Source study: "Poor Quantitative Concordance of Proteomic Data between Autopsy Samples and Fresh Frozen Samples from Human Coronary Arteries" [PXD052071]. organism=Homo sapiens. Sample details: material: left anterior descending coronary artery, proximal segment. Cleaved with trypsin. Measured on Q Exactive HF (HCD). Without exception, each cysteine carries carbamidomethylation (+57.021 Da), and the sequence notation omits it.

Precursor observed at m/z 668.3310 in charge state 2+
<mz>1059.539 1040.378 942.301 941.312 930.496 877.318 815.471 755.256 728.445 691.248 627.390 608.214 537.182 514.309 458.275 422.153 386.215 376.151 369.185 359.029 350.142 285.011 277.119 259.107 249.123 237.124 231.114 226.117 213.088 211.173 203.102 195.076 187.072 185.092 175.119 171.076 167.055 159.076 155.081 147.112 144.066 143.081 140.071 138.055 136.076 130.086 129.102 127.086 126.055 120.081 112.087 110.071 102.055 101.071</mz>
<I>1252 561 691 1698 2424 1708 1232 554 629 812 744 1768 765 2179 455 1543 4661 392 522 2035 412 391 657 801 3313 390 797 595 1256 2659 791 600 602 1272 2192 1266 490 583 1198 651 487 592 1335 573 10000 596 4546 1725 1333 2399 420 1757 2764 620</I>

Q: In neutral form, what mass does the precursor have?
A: Take the m/z, subtract 1.00728, multiply what remains by 2, and you get 1334.647 Da.

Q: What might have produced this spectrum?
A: EFEDSTLKPNR (99%)

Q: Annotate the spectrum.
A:
175.119,y(1)
386.215,y(3)
514.309,y(4)
627.390,y(5)
728.445,y(6)
815.471,y(7)
930.496,y(8)
1059.539,y(9)
277.119,b(2)
608.214,b(5)
369.185,y(3)-17
259.107,b(2)-18
691.248,b(6)-18
102.055,a(1)
249.123,a(2)
112.087,immonium R-17
120.081,immonium F